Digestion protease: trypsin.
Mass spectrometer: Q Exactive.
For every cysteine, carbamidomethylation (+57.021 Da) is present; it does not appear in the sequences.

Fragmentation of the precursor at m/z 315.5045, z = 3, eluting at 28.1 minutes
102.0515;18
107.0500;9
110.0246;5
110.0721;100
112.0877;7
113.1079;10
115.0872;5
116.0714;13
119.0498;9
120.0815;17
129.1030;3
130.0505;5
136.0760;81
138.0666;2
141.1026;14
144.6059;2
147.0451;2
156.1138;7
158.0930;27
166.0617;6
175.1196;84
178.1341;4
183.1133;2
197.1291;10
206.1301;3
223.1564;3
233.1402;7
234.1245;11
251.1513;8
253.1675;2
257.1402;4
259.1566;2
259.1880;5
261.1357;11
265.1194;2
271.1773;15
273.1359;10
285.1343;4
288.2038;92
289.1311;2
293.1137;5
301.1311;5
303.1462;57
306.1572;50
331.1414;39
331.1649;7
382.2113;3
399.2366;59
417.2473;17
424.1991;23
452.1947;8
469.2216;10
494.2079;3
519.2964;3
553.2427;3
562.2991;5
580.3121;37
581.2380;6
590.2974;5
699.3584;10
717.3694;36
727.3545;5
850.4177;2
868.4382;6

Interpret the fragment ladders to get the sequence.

Precursor m/z = 315.5045, charge = 3+, neutral mass = 943.492 Da.

Reading from the C-terminal end, the y series starts at water plus a proton (19.018):
y1 175.1196: +156.1018 = R
y2 288.2038: +113.0842 = L/I
y3 417.2473: +129.0435 = E
y4 580.3121: +163.0648 = Y
y5 717.3694: +137.0573 = H
Delta (MH+ - last y): 227.13 = a gap, perhaps A + R, or L/I + N, or Q + V

Together the steps give {227.13}HYELR, with each open stretch written as its mass. Mass does not tell L from I, so L stands for either.

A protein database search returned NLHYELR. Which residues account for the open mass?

NL weighs 227.127, for the gap of 227.13.
Calculated mass 943.488 Da; observed 943.492 Da.

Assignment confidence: almost certain
Peaks accounted for: 175.1196: y1; 288.2038: y2; 144.6059: y2²⁺; 417.2473: y3; 580.3121: y4; 717.3694: y5; 158.0930: y1-NH3; 271.1773: y2-NH3; 399.2366: y3-H2O; 562.2991: y4-H2O; 699.3584: y5-H2O; 223.1564: int(LH-CO); 251.1513: int(LH); 265.1194: int(YE-CO); 273.1359: int(HY-CO); 293.1137: int(YE); 301.1311: int(HY); 110.0721: immonium H; 112.0877: immonium R-NH3; 136.0760: immonium Y